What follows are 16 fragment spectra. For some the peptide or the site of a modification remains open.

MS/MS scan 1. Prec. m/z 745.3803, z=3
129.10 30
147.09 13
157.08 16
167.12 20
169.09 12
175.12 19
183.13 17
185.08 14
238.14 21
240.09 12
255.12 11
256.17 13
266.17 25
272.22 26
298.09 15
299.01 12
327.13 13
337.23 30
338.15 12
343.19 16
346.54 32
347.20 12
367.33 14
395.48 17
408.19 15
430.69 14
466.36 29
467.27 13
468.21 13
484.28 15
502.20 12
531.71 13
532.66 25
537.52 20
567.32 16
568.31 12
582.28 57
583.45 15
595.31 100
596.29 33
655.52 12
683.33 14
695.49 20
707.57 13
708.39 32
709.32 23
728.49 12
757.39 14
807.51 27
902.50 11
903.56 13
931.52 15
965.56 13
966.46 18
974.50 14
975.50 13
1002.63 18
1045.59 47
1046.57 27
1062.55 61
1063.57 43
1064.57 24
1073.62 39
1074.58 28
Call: not identified

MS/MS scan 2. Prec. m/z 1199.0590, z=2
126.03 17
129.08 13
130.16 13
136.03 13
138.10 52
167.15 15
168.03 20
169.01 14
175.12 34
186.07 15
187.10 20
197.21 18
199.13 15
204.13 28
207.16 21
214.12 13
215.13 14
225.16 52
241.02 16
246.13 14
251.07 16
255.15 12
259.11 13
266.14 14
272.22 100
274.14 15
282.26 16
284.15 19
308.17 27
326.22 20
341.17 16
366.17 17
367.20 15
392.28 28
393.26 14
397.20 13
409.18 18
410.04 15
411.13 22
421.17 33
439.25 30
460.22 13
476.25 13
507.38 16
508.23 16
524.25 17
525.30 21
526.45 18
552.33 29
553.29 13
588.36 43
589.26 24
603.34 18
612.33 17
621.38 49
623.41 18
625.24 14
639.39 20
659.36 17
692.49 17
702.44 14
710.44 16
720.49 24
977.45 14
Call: HSTLLSVPDSTLASMFSPS[+79.9663]SPR
Estimated confidence: 0.45
Alternative assignments: HSTLLSVPDSTLASMFSPSS[+79.9663]PR, 0.35; HSTLLSVPDSTLASMFS[+79.9663]PSSPR, 0.20
Fragment annotation (top candidate): 175.12 = y1; 197.21 = a2; 207.16 = b2-H2O; 225.16 = b2; 255.15 = y2-NH3; 272.22 = y2; 308.17 = b3-H2O; 326.22 = b3; 421.17 = b4-H2O; 439.25 = b4; 525.30 = y5-H3PO4; 552.33 = b5; 553.29 = b5 isotope; 612.33 = y6-H3PO4; 621.38 = b6-H2O; 623.41 = y5; 639.39 = b6; 710.44 = a7 or y6; 720.49 = b7-H2O; 977.45 = y9-H3PO4

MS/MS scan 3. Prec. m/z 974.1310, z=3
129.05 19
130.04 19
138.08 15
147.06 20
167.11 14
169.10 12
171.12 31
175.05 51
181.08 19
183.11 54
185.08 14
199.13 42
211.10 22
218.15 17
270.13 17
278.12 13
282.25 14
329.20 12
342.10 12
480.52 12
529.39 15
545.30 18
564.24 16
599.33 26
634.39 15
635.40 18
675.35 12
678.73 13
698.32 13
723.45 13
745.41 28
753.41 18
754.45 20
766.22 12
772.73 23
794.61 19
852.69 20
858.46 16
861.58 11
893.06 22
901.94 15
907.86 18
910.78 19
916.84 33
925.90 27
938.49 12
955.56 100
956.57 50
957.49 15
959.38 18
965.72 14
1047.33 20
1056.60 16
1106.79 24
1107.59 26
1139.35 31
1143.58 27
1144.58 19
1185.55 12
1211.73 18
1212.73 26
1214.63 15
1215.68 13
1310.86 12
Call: MAPTPIPTRS[+79.9663]PSDSSTASTPIAEQIER
Estimated confidence: 0.45
Alternative assignments: MAPTPIPTRSPSDS[+79.9663]STASTPIAEQIER, 0.15; MAPTPIPTRSPS[+79.9663]DSSTASTPIAEQIER, 0.15; MAPTPIPTRSPSDSS[+79.9663]TASTPIAEQIER, 0.10; none of these, 0.15
Fragment annotation (top candidate): 175.05 = y1 or a2; 185.08 = b2-H2O; 545.30 = y4; 745.41 = y6 or y14++; 754.45 = b15-H3PO4++; 858.46 = y7; 938.49 = y8-NH3; 955.56 = y8; 956.57 = y8 isotope; 965.72 = b9; 1056.60 = y9 or y19++; 1106.79 = y21-H3PO4++ or y20++; 1139.35 = b23-H3PO4++; 1143.58 = y10; 1144.58 = y10 isotope; 1214.63 = y11; 1215.68 = y11 isotope; 1310.86 = y25-H3PO4++ or y24++

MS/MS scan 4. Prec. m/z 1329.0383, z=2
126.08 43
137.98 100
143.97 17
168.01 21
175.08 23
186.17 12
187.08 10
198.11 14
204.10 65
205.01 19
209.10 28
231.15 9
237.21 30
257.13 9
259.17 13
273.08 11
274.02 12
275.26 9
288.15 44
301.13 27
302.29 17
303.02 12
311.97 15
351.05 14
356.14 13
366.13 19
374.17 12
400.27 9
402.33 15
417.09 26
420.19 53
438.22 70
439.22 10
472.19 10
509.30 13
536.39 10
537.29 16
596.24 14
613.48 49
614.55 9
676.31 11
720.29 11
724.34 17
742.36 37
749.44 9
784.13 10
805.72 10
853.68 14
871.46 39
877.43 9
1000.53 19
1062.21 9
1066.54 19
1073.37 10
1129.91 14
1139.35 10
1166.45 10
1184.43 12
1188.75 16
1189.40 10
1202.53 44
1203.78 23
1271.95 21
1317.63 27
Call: YHHVNS[+79.9663]YDEDDTTEEEPVEIR
Estimated confidence: 0.95
Alternative assignments: none found
Fragment annotation: 175.08 = y1; 273.08 = a2; 288.15 = y2; 301.13 = b2; 400.27 = y3-NH3; 420.19 = b3-H2O; 438.22 = b3; 439.22 = b3 isotope; 509.30 = a4; 537.29 = b4; 613.48 = y5; 614.55 = y5 isotope; 720.29 = b6-H3PO4; 742.36 = y6; 871.46 = y7; 1000.53 = y8; 1202.53 = y10; 1317.63 = y11

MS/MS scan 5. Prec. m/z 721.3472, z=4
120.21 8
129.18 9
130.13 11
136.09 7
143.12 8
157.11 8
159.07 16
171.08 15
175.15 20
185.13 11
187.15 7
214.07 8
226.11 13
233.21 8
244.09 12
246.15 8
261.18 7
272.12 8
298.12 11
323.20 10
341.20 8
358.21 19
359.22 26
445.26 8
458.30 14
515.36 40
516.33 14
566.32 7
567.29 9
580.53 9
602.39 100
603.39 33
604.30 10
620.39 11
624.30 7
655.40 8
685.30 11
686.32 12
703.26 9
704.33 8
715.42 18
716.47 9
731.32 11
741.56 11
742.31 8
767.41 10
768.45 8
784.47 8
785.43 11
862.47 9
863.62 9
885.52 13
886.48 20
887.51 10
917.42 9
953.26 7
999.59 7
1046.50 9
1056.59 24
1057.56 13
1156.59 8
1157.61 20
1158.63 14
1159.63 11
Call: DKDDQEWESTS[+79.9663]PPKPTVFISGVIAR
Estimated confidence: 0.65
Alternative assignments: DKDDQEWEST[+79.9663]SPPKPTVFISGVIAR, 0.20; DKDDQEWES[+79.9663]TSPPKPTVFISGVIAR, 0.15
Fragment annotation (top candidate): 120.21 = immonium F; 157.11 = y1-H2O; 159.07 = immonium W; 175.15 = y1; 226.11 = b2-H2O; 244.09 = b2; 246.15 = y2; 341.20 = b3-H2O or y3-H2O; 358.21 = y7++; 359.22 = y3; 458.30 = y4; 515.36 = y5; 516.33 = y5 isotope; 567.29 = b9++; 580.53 = y11++ or y17-H3PO4+++; 602.39 = y6; 603.39 = y6 isotope; 703.26 = a6; 715.42 = y7; 716.47 = y7 isotope; 731.32 = b6; 741.56 = y14++; 862.47 = y8 or b14++; 917.42 = b7; 1046.50 = b8; 1156.59 = y21-H3PO4++

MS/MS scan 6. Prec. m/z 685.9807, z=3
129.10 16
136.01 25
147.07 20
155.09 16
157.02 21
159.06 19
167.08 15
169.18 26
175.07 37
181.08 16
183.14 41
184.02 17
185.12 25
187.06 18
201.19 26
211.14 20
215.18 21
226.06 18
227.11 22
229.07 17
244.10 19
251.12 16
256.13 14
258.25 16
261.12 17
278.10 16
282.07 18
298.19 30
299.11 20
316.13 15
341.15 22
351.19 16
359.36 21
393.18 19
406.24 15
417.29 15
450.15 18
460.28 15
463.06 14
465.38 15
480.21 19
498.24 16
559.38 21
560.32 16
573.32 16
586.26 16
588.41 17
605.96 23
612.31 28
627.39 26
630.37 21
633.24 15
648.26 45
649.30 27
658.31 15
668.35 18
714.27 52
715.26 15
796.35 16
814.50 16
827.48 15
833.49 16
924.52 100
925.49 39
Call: ES[+79.9663]PPPSAPSMAPISFGFTR
Estimated confidence: 0.60
Alternative assignments: ESPPPS[+79.9663]APSMAPISFGFTR, 0.20; ESPPPSAPS[+79.9663]MAPISFGFTR, 0.20
Fragment annotation (top candidate): 175.07 = y1; 393.18 = b4-H3PO4; 406.24 = y3-NH3; 480.21 = y4; 498.24 = y9++; 627.39 = y5; 648.26 = b7-H3PO4; 714.27 = y6; 827.48 = y7; 924.52 = y8; 925.49 = y8 isotope

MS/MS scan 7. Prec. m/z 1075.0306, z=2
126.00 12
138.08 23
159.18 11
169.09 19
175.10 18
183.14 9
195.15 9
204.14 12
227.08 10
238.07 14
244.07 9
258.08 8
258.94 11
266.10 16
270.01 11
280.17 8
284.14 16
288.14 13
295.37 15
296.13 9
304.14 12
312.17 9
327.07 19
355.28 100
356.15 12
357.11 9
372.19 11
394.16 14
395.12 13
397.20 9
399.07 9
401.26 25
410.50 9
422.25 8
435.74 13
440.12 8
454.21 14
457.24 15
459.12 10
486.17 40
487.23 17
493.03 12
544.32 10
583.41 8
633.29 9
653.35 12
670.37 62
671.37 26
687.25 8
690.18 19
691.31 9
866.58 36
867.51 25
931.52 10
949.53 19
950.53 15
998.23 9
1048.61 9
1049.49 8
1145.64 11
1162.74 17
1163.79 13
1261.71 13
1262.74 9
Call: [-17.0265]-QTAAMFGVVNVT[+79.9663]PVPGDLLR selected as M+1
Estimated confidence: 0.90
Alternative assignments: [-17.0265]-QTAAMFGVVN[+0.9840]VT[+79.9663]PVPGDLLR, 0.10
Fragment annotation (top candidate): 175.10 = y1; 195.15 = b2-H2O; 266.10 = b3-H2O; 284.14 = b3; 288.14 = y2; 327.07 = a4; 355.28 = b4; 356.15 = b4 isotope; 401.26 = y3; 486.17 = b5; 487.23 = b5 isotope; 633.29 = b6; 653.35 = y6-NH3; 670.37 = y6; 671.37 = y6 isotope; 690.18 = b7; 691.31 = b7 isotope; 866.58 = y8; 867.51 = y8 isotope; 949.53 = y9-H3PO4; 1048.61 = y10-H3PO4; 1162.74 = y11-H3PO4; 1163.79 = y11-H3PO4 isotope; 1261.71 = y12-H3PO4; 1262.74 = y12-H3PO4 isotope

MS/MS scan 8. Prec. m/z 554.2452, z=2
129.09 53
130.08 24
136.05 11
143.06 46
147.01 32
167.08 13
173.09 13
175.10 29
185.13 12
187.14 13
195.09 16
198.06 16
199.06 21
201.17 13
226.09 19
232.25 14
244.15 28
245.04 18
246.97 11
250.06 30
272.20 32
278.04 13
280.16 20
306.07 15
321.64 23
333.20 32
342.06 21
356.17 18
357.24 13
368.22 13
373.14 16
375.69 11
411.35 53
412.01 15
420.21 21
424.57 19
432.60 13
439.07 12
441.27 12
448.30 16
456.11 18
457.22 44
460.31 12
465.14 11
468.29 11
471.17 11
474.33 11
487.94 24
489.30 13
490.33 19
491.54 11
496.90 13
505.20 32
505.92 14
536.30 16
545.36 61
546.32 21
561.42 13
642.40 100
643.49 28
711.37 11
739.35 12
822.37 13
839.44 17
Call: AVQS[+79.9663]PPDTGR
Estimated confidence: 0.99
Alternative assignments: none found
Fragment annotation: 143.06 = a2; 175.10 = y1; 232.25 = y2; 333.20 = y3; 368.22 = b4-H3PO4; 448.30 = y4; 465.14 = b5-H3PO4; 505.20 = p-H3PO4++; 642.40 = y6; 643.49 = y6 isotope; 711.37 = y7-H3PO4; 839.44 = y8-H3PO4

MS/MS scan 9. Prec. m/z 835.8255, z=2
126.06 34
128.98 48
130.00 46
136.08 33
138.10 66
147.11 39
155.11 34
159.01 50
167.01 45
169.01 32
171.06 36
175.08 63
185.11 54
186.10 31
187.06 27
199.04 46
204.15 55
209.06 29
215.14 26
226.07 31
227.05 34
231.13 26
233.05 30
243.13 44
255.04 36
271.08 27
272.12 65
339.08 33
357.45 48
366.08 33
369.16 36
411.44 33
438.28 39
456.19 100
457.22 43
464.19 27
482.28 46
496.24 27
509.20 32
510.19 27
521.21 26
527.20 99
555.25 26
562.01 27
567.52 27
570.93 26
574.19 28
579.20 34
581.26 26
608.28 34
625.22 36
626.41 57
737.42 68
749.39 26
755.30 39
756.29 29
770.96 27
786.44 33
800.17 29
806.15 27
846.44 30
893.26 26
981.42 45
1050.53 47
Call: EMDM[+15.9949]S[+79.9663]PEEVAPSPR
Estimated confidence: 0.99
Alternative assignments: none found
Fragment annotation: 175.08 = y1; 233.05 = a2; 272.12 = y2; 456.19 = y4; 527.20 = y5; 626.41 = y6; 755.30 = y7; 786.44 = p-H3PO4++; 981.42 = y9; 1050.53 = y10-H3PO4

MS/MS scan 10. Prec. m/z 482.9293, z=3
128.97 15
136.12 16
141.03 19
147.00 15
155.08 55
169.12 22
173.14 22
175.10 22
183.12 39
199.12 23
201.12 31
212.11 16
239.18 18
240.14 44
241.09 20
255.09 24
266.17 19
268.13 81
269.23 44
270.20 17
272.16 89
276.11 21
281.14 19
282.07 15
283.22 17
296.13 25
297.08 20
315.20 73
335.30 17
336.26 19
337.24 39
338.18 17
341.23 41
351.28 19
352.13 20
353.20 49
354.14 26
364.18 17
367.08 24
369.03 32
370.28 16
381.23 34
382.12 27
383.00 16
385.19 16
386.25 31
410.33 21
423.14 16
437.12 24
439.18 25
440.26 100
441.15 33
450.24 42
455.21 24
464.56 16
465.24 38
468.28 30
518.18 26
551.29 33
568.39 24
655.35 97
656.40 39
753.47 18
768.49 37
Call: LSLPGLLSQVS[+79.9663]PR
Estimated confidence: 0.99
Alternative assignments: none found
Fragment annotation: 173.14 = a2; 175.10 = y1; 201.12 = b2; 255.09 = y2-NH3; 272.16 = y2; 296.13 = b3-H2O; 341.23 = y3-H3PO4; 439.18 = y3; 440.26 = y4-H3PO4; 441.15 = y4-H3PO4 isotope; 450.24 = p-H3PO4+++; 455.21 = b9++; 468.28 = b5; 568.39 = y5-H3PO4; 753.47 = y6

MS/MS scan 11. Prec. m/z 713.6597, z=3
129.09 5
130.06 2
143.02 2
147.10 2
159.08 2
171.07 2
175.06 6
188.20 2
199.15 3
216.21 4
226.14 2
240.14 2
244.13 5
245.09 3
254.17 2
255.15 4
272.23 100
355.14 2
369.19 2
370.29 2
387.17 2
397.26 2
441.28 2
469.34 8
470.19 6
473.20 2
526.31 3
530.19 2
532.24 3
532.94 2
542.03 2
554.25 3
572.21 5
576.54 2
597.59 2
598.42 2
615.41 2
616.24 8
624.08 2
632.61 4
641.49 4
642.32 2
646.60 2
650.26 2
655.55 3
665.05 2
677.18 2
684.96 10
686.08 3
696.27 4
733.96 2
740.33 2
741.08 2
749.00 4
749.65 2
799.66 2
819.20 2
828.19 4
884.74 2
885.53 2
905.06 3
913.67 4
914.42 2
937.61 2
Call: NTGNGTQSSMGS[+79.9663]PLTRPTPR
Estimated confidence: 0.90
Alternative assignments: none found
Fragment annotation: 175.06 = y1; 188.20 = a2; 199.15 = b2-NH3; 216.21 = b2; 254.17 = y2-H2O; 272.23 = y2; 684.96 = y13-H3PO4++; 799.66 = y15-H3PO4++; 913.67 = y18-H3PO4++

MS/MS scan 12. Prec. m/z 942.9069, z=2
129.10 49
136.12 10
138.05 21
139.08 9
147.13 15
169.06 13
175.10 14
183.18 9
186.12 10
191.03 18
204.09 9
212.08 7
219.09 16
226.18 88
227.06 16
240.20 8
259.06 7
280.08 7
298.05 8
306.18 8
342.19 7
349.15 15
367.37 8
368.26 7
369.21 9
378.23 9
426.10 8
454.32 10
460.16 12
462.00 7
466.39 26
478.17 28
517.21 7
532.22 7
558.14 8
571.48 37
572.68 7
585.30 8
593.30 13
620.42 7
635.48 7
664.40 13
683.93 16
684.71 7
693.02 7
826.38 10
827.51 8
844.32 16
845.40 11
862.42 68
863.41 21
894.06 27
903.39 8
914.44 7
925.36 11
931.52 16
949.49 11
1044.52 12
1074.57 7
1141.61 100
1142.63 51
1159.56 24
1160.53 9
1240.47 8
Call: SMSDPKPLS[+79.9663]PTADESSR
Estimated confidence: 0.90
Alternative assignments: SMS[+79.9663]DPKPLSPTADESSR, 0.05
Fragment annotation (top candidate): 175.10 = y1; 191.03 = a2; 219.09 = b2; 306.18 = b3; 349.15 = y3; 460.16 = y4-H2O; 466.39 = y9-H3PO4++; 478.17 = y4; 571.48 = y11-H3PO4++; 593.30 = y5; 620.42 = y11++; 635.48 = y12-H3PO4++; 664.40 = y6; 683.93 = y13-H3PO4++; 844.32 = y8-H2O; 862.42 = y8; 863.41 = y8 isotope; 894.06 = p-H3PO4++; 931.52 = y9-H3PO4; 1044.52 = y10-H3PO4; 1141.61 = y11-H3PO4

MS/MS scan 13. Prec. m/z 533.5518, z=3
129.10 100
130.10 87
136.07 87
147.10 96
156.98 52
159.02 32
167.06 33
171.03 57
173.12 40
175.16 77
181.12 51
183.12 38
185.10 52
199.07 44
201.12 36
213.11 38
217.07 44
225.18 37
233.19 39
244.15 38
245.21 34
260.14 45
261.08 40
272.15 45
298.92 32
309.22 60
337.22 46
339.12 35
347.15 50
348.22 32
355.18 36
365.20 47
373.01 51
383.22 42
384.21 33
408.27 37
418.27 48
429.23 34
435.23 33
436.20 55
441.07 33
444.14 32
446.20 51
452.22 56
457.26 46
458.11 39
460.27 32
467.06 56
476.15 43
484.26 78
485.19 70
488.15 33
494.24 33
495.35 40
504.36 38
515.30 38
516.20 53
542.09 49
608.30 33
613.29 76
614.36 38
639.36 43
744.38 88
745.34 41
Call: ES[+79.9663]SDENLMEHSLK
Estimated confidence: 0.50
Alternative assignments: ESS[+79.9663]DENLMEHSLK, 0.50
Fragment annotation (top candidate): 129.10 = y1-H2O; 147.10 = y1; 199.07 = b2-H3PO4; 260.14 = y2; 347.15 = y3; 429.23 = y7++; 484.26 = y4; 608.30 = y10++; 613.29 = y5; 614.36 = y5 isotope; 744.38 = y6; 745.34 = y6 isotope

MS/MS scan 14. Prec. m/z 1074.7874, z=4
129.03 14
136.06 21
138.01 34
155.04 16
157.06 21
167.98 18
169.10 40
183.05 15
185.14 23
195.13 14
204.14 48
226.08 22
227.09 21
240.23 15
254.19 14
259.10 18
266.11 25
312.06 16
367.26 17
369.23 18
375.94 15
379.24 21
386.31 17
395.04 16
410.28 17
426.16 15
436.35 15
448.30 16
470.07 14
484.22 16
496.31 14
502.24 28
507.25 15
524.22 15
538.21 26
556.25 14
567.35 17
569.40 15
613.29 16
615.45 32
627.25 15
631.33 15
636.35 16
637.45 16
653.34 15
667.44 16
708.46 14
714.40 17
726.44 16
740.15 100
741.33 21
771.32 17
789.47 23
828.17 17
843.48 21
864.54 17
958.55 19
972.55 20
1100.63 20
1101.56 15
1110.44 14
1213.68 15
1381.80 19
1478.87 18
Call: unassigned

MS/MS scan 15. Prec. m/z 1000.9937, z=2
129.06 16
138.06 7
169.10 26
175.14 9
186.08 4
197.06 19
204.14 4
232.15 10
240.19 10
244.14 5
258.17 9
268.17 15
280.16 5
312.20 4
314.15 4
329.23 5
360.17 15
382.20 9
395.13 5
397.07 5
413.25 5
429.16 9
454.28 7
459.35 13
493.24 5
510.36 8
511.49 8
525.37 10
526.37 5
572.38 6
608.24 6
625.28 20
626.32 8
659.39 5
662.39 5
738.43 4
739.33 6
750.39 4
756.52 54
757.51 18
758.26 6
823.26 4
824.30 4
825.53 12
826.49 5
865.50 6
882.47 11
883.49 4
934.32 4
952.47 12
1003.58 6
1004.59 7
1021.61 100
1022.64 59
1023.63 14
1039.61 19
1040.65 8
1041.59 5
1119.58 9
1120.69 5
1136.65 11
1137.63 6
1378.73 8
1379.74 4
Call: KEPVANQDPVS[+79.9663]PSLVQGR
Estimated confidence: 0.99
Alternative assignments: none found
Fragment annotation: 175.14 = y1; 232.15 = y2; 240.19 = b2-H2O; 258.17 = b2; 360.17 = y3; 454.28 = b4; 459.35 = y4; 525.37 = b5; 572.38 = y5; 659.39 = y6; 738.43 = y7-H2O; 750.39 = b7-NH3; 756.52 = y7; 757.51 = y7 isotope; 825.53 = y8-H3PO4; 826.49 = y8-H3PO4 isotope; 865.50 = b8-NH3; 882.47 = b8; 883.49 = b8 isotope; 952.47 = p-H3PO4++; 1004.59 = y9-H2O; 1021.61 = y10-H3PO4; 1119.58 = y10; 1120.69 = y10 isotope; 1136.65 = y11-H3PO4; 1137.63 = y11-H3PO4 isotope; 1378.73 = y13-H3PO4; 1379.74 = y13-H3PO4 isotope

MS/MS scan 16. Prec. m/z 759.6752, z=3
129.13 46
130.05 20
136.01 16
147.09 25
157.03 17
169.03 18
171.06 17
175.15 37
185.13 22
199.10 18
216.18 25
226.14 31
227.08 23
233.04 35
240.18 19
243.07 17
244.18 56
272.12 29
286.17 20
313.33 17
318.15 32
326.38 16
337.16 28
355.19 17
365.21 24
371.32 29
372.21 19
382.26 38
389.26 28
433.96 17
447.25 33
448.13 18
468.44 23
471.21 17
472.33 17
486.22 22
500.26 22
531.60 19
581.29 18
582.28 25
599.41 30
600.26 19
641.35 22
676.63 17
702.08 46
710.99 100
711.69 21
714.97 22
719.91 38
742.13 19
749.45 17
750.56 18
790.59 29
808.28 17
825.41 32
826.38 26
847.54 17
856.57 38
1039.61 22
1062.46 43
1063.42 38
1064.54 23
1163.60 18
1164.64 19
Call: unassigned

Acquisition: Origin (species): Mus musculus. For these measurements the instrument was Orbitrap Fusion Lumos. Expect fragment mass errors of up to 0.5 m/z.